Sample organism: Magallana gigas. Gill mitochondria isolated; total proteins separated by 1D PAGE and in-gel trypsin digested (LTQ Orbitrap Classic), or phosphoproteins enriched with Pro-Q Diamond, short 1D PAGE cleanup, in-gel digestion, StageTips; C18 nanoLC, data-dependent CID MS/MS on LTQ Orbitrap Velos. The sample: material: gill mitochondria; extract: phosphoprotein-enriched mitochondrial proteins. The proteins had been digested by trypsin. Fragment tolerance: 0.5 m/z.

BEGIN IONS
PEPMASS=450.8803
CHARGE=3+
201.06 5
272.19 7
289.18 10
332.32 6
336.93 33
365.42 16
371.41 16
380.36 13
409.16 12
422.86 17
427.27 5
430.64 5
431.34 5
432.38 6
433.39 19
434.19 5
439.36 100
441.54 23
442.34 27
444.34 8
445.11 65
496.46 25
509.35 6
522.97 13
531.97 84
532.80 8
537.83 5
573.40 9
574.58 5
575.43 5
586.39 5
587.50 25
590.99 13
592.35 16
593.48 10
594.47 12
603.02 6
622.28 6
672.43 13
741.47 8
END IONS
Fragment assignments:
  531.97 y9++
  496.46 y8++
  422.86 y7++
  371.41 b6-H2O++
  365.42 y6++
  592.35 y5
  380.36 b6++
  522.97 y9-H2O++
  289.18 b2
  603.02 b10++
  622.28 b5
  427.27 y4-H2O
Rank 1: C(+57.02)QAFDHFLANK (0.99)
Modifications: carbamidomethylation on C1
Molecular formula: C60H87N17O17S
Calculated monoisotopic mass: 1349.6187 Da
Mass error: +0.3 ppm
Cleavages seen: 6 of 10
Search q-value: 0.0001